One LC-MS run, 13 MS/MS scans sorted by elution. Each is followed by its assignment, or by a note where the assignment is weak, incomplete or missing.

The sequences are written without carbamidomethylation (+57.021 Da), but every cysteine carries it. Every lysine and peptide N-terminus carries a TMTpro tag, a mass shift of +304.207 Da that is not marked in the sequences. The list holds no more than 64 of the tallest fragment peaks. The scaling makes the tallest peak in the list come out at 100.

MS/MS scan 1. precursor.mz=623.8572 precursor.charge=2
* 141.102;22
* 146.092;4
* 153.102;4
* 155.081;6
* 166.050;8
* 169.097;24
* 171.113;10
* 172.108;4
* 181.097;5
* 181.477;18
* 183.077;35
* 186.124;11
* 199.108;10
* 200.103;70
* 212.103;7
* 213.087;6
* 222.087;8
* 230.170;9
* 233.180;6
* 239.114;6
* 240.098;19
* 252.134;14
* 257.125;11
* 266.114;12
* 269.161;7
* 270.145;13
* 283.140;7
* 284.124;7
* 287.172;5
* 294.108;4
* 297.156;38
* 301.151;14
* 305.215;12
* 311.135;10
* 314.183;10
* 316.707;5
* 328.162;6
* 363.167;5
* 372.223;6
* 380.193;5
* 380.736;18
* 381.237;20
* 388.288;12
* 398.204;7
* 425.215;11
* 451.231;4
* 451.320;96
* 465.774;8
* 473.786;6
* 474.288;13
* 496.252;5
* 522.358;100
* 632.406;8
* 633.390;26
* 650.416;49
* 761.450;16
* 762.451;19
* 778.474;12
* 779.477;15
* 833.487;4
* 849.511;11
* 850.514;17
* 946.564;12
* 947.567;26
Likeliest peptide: no reliable match
Observed mass: 1245.700 Da

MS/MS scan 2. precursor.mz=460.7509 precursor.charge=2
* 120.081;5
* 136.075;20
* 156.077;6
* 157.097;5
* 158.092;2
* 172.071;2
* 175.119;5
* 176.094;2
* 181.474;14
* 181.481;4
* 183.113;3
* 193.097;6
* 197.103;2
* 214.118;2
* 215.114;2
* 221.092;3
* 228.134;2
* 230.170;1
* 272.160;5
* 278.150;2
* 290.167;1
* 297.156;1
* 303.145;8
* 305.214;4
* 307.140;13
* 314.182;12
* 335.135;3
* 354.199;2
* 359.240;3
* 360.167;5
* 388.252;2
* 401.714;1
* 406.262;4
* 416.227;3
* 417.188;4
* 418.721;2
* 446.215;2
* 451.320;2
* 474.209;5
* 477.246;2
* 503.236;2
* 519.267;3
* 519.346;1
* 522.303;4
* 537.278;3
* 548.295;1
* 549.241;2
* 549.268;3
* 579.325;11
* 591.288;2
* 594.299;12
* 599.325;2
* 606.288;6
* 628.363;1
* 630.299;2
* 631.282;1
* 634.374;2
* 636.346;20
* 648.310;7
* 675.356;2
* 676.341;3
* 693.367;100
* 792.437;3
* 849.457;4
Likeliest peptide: no reliable match
Observed mass: 919.487 Da

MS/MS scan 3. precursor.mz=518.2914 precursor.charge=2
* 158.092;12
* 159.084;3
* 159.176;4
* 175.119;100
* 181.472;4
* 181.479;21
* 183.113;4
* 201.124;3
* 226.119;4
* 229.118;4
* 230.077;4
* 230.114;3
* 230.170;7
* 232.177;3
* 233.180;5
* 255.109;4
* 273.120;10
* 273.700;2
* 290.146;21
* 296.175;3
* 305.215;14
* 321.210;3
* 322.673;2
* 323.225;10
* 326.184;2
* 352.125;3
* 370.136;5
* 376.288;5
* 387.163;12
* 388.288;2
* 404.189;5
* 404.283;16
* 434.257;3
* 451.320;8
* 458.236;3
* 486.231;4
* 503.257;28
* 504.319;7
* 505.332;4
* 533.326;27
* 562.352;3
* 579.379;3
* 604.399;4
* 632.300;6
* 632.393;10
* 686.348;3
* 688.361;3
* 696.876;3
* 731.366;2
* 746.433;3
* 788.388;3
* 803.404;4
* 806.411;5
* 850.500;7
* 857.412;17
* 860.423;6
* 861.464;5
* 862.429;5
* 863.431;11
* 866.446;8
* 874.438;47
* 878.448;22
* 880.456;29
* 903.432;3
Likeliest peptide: not identified
Observed mass: 1034.568 Da

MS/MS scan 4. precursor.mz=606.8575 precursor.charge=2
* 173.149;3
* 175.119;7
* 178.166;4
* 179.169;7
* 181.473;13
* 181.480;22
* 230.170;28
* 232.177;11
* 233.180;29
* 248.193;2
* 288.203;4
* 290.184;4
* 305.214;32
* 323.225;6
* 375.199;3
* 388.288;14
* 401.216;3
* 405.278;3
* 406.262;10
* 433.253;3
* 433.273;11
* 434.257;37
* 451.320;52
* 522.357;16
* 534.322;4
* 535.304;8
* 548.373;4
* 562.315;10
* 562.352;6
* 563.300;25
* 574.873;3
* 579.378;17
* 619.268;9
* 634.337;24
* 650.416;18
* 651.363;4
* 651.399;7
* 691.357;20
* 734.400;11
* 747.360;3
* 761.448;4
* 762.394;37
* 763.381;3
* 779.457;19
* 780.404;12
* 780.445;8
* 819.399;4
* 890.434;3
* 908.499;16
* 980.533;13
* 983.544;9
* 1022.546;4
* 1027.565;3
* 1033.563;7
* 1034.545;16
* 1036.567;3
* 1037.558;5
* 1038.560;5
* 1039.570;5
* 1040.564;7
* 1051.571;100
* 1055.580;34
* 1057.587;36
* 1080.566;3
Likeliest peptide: unassigned
Observed mass: 1211.700 Da

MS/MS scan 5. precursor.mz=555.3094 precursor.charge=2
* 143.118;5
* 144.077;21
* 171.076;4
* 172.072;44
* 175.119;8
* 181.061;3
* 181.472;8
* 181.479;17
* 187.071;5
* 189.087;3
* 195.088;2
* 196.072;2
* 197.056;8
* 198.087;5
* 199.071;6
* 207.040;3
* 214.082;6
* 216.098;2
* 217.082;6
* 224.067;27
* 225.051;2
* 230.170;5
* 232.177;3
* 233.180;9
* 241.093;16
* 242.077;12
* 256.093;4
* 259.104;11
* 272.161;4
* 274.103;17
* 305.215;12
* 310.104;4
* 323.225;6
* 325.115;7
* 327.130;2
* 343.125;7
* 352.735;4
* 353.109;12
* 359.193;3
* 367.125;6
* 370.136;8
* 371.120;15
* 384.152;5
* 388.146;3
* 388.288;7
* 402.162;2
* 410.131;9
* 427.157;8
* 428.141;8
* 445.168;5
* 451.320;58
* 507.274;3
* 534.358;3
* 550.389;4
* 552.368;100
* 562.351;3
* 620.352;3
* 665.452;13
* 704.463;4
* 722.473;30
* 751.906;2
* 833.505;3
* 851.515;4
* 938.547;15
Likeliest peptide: unidentified
Observed mass: 1108.604 Da

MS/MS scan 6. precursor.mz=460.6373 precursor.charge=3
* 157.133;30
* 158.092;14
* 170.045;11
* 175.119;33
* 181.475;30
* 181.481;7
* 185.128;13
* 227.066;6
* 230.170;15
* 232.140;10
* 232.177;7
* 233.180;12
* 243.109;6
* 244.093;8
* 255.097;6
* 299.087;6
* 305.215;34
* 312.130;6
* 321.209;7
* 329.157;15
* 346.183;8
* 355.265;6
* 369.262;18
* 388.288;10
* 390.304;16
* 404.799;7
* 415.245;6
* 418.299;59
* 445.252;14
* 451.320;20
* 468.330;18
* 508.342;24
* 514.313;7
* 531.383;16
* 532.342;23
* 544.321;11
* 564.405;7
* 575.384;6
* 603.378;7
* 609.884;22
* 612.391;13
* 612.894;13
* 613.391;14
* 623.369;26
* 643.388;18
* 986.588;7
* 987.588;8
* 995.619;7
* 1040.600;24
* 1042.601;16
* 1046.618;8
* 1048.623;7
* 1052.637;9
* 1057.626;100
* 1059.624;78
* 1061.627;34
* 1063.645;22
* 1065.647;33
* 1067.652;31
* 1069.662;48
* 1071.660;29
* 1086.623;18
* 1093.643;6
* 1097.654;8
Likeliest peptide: KVVVNGR
Match confidence: 0.90
Modifications: only the fixed ones
Observed mass: 1378.890 Da
Peak labels: 175.119 [y1], 232.140 [y2], 346.183 [y3], 445.252 [y4], 544.321 [y5], 643.388 [y6], 369.262 [b1^2], 468.330 [b3^2], 158.092 [y1-NH3], 329.157 [y3-NH3], 305.215 [cleaved tag]

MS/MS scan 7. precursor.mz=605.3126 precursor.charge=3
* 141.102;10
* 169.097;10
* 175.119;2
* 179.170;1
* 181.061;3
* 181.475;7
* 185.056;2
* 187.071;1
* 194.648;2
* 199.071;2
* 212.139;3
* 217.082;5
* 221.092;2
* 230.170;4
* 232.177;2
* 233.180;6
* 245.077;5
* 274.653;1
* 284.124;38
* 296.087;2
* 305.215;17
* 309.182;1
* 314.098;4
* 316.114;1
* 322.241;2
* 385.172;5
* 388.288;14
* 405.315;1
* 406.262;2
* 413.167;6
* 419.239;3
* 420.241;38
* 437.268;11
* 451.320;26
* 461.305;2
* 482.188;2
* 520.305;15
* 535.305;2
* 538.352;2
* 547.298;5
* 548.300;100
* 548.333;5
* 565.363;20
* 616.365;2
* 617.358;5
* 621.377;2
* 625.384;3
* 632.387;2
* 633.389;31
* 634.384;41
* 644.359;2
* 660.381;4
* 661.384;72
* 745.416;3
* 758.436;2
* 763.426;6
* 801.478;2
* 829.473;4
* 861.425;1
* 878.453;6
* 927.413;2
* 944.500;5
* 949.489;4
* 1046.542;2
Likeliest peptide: unassigned
Observed mass: 1812.916 Da

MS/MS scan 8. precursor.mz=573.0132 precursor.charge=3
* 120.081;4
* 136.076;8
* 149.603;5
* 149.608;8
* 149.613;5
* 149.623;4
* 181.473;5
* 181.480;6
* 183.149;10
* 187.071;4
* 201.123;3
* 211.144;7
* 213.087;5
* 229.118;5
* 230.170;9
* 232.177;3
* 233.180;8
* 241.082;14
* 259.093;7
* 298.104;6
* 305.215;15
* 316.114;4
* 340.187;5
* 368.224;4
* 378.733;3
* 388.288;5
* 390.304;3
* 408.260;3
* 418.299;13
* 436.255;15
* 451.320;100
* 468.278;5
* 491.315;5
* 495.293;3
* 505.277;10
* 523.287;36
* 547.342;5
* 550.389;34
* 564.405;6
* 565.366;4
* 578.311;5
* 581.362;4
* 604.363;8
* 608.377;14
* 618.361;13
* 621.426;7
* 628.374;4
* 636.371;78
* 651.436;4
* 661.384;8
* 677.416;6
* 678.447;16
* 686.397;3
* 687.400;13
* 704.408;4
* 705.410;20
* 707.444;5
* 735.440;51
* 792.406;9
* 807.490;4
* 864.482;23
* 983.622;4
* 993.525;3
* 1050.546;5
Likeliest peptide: no peptide assigned
Observed mass: 1716.018 Da

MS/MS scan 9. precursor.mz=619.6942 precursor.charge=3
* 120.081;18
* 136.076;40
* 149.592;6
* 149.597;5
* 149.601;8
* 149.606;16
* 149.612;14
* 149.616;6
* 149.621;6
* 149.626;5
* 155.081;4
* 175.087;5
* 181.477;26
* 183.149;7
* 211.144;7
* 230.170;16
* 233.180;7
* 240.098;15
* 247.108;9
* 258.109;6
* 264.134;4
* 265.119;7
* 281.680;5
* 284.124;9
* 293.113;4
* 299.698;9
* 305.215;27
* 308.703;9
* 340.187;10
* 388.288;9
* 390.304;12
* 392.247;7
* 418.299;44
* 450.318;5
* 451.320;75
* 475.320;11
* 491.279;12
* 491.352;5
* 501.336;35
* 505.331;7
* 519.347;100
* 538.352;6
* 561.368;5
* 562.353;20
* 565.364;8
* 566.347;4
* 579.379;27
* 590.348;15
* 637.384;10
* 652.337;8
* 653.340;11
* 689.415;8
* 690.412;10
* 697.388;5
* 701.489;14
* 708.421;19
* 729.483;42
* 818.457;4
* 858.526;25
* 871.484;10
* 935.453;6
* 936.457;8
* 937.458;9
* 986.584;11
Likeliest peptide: LTPLEQYEQK
Match confidence: 0.95
Modifications: only the fixed ones
Organism: Mus musculus
Observed mass: 1856.061 Da
Peak labels: 451.320 [y1], 579.379 [y2], 708.421 [y3], 871.484 [y4], 418.299 [b1], 519.347 [b2], 729.483 [b4], 858.526 [b5], 986.584 [b6], 561.368 [y2-H2O], 562.353 [y2-NH3], 281.680 [y2-NH3^2], 690.412 [y3-H2O], 501.336 [b2-H2O], 390.304 [a1], 491.352 [a2], 701.489 [a4], 183.149 [internal PL-CO], 211.144 [internal PL], 240.098 [internal EQ-H2O], 258.109 [internal EQ], 265.119 [internal YE-CO], 293.113 [internal YE], 340.187 [internal PLE], 136.076 [imm(Y)], 305.215 [cleaved tag]

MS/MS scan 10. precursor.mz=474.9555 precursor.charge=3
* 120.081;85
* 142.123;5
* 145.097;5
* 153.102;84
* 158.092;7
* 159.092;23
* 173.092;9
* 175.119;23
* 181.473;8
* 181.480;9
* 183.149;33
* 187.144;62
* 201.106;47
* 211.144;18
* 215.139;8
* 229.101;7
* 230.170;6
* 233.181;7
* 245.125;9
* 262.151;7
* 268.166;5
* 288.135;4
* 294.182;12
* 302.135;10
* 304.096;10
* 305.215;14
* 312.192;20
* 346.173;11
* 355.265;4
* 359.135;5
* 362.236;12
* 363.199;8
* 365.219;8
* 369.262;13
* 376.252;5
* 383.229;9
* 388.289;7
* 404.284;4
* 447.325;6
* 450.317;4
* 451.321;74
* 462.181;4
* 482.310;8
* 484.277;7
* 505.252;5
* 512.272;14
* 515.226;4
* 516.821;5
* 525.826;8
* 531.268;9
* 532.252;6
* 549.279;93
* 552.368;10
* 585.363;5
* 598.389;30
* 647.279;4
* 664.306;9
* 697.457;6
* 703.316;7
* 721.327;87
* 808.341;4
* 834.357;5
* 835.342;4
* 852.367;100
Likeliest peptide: no reliable match
Observed mass: 1421.845 Da

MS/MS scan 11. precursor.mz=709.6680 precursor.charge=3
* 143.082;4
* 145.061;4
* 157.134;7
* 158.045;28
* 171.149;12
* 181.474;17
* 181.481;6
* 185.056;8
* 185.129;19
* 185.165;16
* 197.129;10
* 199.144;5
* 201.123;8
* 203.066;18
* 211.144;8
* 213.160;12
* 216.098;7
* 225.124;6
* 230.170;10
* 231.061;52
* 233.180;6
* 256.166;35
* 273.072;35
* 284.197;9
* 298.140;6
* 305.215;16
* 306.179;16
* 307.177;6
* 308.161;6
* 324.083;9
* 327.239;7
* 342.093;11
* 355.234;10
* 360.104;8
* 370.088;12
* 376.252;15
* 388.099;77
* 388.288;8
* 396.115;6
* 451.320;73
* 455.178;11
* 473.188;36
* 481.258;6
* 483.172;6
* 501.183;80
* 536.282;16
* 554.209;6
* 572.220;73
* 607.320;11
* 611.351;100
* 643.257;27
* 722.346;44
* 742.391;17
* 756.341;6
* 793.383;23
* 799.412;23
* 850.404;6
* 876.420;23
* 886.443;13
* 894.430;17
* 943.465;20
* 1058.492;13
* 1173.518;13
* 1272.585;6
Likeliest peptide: none found
Observed mass: 2125.982 Da

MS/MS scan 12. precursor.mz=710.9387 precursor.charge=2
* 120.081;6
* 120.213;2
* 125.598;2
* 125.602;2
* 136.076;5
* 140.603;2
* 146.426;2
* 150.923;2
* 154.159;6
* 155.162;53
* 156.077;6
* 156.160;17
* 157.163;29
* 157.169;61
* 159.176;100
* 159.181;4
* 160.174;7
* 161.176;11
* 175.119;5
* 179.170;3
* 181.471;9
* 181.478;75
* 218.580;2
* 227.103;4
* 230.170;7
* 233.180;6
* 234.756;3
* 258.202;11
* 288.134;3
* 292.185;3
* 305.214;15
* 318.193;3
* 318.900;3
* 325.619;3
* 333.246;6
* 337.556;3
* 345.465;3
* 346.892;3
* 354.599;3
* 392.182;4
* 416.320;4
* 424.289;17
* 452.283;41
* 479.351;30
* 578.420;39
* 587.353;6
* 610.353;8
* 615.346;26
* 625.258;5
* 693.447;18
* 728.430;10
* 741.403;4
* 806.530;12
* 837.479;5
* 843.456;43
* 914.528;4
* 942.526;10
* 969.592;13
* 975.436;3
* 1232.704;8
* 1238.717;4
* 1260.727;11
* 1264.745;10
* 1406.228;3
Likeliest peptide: no peptide assigned
Observed mass: 1419.863 Da

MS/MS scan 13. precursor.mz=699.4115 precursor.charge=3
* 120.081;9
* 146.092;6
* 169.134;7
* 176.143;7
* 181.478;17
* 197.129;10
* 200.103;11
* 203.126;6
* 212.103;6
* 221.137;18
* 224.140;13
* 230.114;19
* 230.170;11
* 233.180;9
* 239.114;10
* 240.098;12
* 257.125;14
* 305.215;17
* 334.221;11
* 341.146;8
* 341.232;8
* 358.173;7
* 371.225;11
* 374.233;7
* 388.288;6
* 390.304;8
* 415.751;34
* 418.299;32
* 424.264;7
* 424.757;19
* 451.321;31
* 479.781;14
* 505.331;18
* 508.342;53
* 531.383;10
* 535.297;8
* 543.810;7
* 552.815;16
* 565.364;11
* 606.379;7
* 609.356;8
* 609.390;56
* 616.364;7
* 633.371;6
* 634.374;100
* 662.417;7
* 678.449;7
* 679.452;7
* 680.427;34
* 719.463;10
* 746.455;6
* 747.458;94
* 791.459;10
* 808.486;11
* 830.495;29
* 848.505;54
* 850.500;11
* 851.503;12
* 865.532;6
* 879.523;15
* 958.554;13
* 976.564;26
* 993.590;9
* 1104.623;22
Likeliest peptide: unidentified
Observed mass: 2095.213 Da

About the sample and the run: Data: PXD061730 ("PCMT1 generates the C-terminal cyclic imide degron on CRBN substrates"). The study's record names Homo sapiens and Mus musculus. Conditions of this sample: run type: fraction series; material: hippocampus; tmt channels: wild type and Crbn knockout mice (4 each); fraction: 7. Proteolysis was carried out with trypsin. Acquisition details: instrument Orbitrap Eclipse, fragmentation HCD.